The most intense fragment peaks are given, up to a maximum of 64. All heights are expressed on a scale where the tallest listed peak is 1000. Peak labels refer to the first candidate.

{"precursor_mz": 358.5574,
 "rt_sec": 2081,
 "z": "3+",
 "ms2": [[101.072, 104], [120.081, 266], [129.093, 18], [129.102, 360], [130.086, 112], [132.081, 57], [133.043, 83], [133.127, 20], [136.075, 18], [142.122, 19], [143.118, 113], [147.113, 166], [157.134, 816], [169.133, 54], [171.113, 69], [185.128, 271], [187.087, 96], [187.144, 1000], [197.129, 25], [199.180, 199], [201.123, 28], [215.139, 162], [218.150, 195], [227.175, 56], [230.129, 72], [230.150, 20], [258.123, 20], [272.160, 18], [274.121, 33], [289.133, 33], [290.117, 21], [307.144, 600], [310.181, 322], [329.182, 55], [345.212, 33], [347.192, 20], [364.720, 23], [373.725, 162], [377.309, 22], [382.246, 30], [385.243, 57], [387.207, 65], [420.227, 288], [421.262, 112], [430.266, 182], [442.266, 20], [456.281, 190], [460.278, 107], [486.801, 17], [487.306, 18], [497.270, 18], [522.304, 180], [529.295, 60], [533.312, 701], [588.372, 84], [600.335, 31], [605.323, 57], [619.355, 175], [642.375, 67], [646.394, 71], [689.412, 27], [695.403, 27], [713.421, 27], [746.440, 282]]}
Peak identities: {"147.113": "y_1 +K", "218.150": "y_2 +A", "347.192": "y_3 +E", "460.278": "y_4 +L", "588.372": "y_5 +K", "689.412": "y_6 +T", "345.212": "y_6(2+)", "746.440": "y_7 +G", "373.725": "y_7(2+)", "430.266": "y_8(2+) +L", "486.801": "y_9(2+) +L", "215.139": "b_2 +TL", "385.243": "b_4 +LG", "129.102": "y_1-H2O", "130.086": "y_1-NH3", "201.123": "y_2-NH3", "329.182": "y_3-H2O", "442.266": "y_4-H2O", "364.720": "y_7-H2O(2+)", "421.262": "y_8-H2O(2+)", "197.129": "b_2-H2O", "187.144": "a_2", "272.160": "LGT internal", "487.306": "y_9(2+) isotope"}
Candidate: TLLGTKLEAK
Match probability: 99%
Modified residues: none | Molecular formula: C48H88N12O15 | Monoisotopic mass: 1072.6492 Da | Mass error: +1.1 ppm | Bond coverage: 9 of 9 | Protein: TNF receptor-associated factor 2 (TRAF2, Q12933) | Residues: 22-31 | Species: Homo sapiens | Order taken from the database: none

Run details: Organism of origin: Homo sapiens. Sample conditions: extract: whole proteome; method: triplex SILAC (light/medium/heavy), basic reversed-phase fractionation, Q Exactive; silac mix: light DMSO, medium lenalidomide 1 uM, heavy lenalidomide 10 uM; fraction: 04. The peptides come from proteins digested with trypsin. Method used for fragmentation: HCD.